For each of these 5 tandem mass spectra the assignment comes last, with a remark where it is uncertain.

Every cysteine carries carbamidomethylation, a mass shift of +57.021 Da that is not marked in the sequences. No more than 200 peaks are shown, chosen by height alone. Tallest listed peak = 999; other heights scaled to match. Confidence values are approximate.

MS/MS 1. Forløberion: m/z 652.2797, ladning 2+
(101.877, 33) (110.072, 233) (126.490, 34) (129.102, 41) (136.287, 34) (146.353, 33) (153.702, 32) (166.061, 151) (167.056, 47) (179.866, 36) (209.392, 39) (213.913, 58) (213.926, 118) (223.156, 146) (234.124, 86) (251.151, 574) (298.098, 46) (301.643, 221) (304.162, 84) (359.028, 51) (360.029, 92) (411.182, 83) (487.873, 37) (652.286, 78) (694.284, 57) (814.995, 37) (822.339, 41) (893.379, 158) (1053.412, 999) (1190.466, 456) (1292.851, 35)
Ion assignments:
110.072 immonium H
223.156 a2
251.151 b2
298.098 int(HC)
304.162 y2
411.182 b3
694.284 y5
822.339 y6
893.379 y7
1053.412 y8
1190.466 y9
Suggested sequence: LHCAQCTEER [0.99]
Error: +0.3 ppm

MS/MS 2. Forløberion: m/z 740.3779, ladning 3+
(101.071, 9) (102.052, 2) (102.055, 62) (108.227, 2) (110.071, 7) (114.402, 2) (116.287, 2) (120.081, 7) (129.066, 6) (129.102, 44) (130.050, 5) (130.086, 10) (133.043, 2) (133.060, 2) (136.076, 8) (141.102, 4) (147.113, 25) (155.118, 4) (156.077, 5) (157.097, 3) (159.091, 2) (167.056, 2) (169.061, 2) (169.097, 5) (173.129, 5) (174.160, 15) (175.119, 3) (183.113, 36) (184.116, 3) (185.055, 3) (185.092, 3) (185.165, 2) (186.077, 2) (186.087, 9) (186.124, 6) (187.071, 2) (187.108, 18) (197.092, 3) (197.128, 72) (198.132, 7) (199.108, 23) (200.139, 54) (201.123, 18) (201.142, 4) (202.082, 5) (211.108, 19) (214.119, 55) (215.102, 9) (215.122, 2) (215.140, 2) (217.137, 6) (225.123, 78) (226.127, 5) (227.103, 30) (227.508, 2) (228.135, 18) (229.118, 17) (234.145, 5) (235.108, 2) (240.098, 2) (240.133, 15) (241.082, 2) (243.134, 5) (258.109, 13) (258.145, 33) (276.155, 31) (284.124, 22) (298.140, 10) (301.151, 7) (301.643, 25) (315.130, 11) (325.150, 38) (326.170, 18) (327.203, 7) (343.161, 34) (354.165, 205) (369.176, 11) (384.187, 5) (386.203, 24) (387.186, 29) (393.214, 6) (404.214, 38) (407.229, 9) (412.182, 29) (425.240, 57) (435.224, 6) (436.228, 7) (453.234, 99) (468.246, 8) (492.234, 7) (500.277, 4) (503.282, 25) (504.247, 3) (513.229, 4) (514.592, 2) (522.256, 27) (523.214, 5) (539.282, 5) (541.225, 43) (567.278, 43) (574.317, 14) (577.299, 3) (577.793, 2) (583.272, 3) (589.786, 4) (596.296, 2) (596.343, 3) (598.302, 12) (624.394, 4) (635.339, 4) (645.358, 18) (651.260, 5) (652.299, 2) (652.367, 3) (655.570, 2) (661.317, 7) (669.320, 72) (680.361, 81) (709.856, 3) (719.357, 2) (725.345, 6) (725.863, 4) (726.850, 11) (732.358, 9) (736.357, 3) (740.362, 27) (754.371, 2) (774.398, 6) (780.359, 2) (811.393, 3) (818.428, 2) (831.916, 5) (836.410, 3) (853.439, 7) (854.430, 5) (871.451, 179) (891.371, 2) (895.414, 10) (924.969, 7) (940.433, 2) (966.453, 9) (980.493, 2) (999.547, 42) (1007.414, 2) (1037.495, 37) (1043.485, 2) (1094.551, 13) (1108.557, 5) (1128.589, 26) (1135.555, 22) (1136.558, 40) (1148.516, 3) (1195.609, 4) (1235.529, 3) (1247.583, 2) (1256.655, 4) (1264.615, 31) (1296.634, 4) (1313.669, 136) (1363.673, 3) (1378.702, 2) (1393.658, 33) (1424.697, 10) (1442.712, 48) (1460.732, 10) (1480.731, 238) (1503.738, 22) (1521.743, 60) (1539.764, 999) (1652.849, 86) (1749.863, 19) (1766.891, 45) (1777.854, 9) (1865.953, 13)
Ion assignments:
101.071 immonium Q
102.055 immonium E
129.102 y1-H2O
130.086 y1-NH3
147.113 y1
169.061 int(EG-H2O)
186.087 int(GQ)
186.124 int(VN-CO)
187.071 int(EG)
197.128 a2
198.132 a2+i
199.108 int(PE-CO)
200.139 int(NI-CO)
201.123 int(EV-CO)
201.142 int(NI-CO)+i
211.108 int(EV-H2O)
214.119 int(VN)
215.122 int(VN)+i
215.140 int(IE-CO)
225.123 b2
226.127 b2+i
227.103 int(PE)
228.135 int(NI)
229.118 int(EV)
240.098 int(QE-H2O)
243.134 int(IE)
258.109 int(QE)
258.145 y2-H2O
276.155 y2
284.124 int(PEG)
298.140 int(PEA)
315.130 int(EGQ)
325.150 int(EVN-H2O)
326.170 a3
327.203 int(VNI)
343.161 int(EVN)
354.165 b3
369.176 int(PEAA)
386.203 y3-H2O
387.186 y3-NH3
404.214 y3
412.182 int(PEGQ)
425.240 a4
435.224 b4-H2O
436.228 y8²⁺
453.234 b4
468.246 int(PEAAV)
500.277 y9²⁺
503.282 y4
539.282 a5
541.225 int(PEGQE)
567.278 b5
574.317 y5
645.358 y6
652.367 a6
669.320 int(PEGQEK)
680.361 b6
774.398 y7
853.439 y8-H2O
854.430 y8-NH3
871.451 y8
924.969 y17-NH3²⁺
999.547 y9
1128.589 y10
1256.655 y11
1296.634 y12-NH3
1313.669 y12
1424.697 y13-H2O
1442.712 y13
1521.743 y14-H2O
1539.764 y14
1652.849 y15
1749.863 y16-NH3
1766.891 y16
1865.953 y17
Suggested sequence: E(-h2o)IEVNIPEGQEKPEAAVQEK [0.50]; or EIE(-h2o)VNIPEGQEKPEAAVQEK [0.35]
The doubt is over which residue is modified.

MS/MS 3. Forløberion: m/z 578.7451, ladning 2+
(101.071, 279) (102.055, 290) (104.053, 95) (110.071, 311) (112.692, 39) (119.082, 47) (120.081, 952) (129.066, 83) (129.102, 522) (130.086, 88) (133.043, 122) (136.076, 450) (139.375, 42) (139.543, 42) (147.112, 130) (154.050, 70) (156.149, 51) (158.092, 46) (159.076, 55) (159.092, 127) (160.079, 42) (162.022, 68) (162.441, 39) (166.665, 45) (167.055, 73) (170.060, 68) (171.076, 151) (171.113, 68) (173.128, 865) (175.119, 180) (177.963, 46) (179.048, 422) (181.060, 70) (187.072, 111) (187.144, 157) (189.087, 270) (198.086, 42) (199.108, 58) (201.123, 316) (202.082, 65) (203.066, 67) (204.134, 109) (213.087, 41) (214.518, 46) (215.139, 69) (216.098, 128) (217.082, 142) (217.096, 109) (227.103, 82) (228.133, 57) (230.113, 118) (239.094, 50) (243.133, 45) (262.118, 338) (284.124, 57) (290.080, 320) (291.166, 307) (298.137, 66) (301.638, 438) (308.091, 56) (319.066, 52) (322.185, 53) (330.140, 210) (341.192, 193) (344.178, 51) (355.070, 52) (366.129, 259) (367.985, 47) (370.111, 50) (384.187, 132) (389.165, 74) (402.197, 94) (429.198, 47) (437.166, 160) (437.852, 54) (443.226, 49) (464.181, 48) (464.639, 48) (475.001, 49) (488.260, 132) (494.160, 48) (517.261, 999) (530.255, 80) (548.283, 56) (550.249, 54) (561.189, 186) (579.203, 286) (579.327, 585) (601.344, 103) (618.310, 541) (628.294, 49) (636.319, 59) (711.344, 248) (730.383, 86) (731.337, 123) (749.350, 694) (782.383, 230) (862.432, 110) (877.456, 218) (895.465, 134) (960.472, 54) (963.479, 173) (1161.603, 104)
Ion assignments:
102.055 immonium E
133.043 immonium C(cam)
136.076 immonium Y
179.048 y1
203.066 b2
290.080 y2-H2O
308.091 y2
366.129 b3
437.166 b4
550.249 b5
Suggested sequence: SDYAILGEEC [0.90]
Error: +0.2 ppm
Organism: Xenopus laevis

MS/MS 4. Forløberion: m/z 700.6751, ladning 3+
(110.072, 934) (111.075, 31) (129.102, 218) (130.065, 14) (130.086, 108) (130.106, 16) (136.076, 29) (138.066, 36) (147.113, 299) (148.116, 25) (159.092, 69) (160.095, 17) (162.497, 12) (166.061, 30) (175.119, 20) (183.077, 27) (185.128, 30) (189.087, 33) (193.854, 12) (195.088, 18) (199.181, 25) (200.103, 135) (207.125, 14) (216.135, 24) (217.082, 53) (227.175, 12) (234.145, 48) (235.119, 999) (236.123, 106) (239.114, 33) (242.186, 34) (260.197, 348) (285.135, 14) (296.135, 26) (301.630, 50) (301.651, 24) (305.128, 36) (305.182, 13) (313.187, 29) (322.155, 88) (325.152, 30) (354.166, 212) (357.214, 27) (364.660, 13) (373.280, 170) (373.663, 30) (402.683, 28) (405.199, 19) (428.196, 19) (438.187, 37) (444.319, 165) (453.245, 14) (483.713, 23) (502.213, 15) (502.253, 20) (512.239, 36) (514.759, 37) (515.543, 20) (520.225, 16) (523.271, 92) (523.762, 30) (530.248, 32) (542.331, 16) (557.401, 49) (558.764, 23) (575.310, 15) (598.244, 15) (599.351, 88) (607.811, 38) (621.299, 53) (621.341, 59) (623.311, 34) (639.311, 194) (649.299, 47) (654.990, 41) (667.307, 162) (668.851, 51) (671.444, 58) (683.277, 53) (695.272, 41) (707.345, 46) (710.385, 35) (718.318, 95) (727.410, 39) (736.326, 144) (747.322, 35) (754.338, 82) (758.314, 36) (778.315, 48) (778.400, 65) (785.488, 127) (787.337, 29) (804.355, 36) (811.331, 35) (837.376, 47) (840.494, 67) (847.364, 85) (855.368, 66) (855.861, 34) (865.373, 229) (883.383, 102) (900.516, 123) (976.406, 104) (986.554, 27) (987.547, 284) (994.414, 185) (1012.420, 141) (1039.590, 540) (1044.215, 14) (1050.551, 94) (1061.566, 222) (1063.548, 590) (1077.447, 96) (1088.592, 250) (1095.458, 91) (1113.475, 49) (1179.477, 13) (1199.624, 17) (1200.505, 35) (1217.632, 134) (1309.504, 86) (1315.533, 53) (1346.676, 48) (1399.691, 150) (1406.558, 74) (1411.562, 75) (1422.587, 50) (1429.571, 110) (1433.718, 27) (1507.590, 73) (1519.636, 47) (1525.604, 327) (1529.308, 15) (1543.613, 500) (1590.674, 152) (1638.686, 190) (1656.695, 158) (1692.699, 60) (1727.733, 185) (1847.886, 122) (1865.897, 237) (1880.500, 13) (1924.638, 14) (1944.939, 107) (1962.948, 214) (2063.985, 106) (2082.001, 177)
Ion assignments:
110.072 immonium H
111.075 immonium H+i
129.102 y1-H2O
130.086 y1-NH3
130.106 y1-H2O+i
147.113 y1
148.116 y1+i
185.128 int(LA)
189.087 int(TS)
195.088 int(GH)
199.181 int(LL-CO)
207.125 a2
217.082 int(SE)
227.175 int(LL)
235.119 b2
236.123 b2+i
239.114 int(HT)
242.186 y2-H2O
260.197 y2
296.135 int(HTG)
325.152 b6-H2O²⁺
354.166 b3-H2O
373.280 y3
444.319 y4
502.253 a5
512.239 b5-H2O
530.248 b5
557.401 y5
639.311 a6
649.299 b6-H2O
654.990 y18³⁺
667.307 b6
671.444 y6
736.326 b7-H2O
754.338 b7
785.488 y7
855.368 b16-H2O²⁺
865.373 b8-H2O
883.383 b8
900.516 y8
987.547 y9
994.414 b9-H2O
1012.420 b9
1088.592 y10
1095.458 b10-H2O
1113.475 b10
1199.624 y11-H2O
1200.505 b11
1217.632 y11
1315.533 b12
1346.676 y12
1411.562 b13-H2O
1429.571 b13
1433.718 y13
1525.604 b14-H2O
1543.613 b14
1638.686 b15-H2O
1656.695 b15
1727.733 b16
1847.886 y17-H2O
1865.897 y17
1944.939 y18-H2O
1962.948 y18
Suggested sequence: HPHTGHSEETSDNNLALLK [0.75]

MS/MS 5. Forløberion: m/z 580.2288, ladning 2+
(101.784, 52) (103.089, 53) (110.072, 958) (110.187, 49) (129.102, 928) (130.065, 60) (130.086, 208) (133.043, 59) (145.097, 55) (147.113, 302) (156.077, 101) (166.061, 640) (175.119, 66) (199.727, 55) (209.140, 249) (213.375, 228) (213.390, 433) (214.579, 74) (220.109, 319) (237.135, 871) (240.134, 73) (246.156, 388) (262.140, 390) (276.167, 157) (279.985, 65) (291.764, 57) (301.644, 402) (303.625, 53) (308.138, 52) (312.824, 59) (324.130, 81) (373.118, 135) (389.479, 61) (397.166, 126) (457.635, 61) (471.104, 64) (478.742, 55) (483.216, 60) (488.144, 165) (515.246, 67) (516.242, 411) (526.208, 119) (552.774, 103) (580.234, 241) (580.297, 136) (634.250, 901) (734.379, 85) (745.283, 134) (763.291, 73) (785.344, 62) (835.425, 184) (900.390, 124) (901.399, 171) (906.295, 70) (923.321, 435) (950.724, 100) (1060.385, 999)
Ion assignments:
110.072 immonium H
129.102 y1-H2O
130.086 y1-NH3
133.043 immonium C(cam)
147.113 y1
209.140 a2
237.135 b2
262.140 y2
373.118 int(PCD)
397.166 b3
488.144 int(PCDD)
526.208 b4
634.250 y5
745.283 y6-H2O
763.291 y6
906.295 y7-NH3
923.321 y7
1060.385 y8
Suggested sequence: VHCEPCDDK [0.99]
Error: -0.3 ppm

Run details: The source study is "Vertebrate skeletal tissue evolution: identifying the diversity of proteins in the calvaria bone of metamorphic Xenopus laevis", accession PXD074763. The sample was prepared from Xenopus laevis. Digest: trypsin. Instrument used: Q Exactive HF-X. The peak lists were processed by MaxQuant, which moves fragments of known charge to their 1+ m/z.